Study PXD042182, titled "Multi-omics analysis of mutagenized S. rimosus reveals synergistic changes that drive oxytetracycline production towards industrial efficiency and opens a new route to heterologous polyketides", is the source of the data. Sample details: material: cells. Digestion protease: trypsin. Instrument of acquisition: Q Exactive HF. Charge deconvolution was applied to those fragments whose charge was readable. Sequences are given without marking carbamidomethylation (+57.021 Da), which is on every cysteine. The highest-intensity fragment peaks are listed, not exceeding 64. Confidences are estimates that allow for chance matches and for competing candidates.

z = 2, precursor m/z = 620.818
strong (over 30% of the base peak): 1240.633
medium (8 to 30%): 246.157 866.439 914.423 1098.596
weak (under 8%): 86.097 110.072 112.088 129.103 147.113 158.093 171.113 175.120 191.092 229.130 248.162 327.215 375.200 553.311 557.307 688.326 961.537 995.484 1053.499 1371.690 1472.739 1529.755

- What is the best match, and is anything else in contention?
  VARPEPTDEAR 99%

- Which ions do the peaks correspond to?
  112.088 = imm. R-17, 158.093 = y1-17, 171.113 = b2, 175.120 = y1, 229.130 = y2-17, 246.157 = y2, 327.215 = b3, 375.200 = y3, 553.311 = b5, 688.326 = y6, 866.439 = b8, 914.423 = y8, 995.484 = b9, 1053.499 = y9-17, 1240.633 = p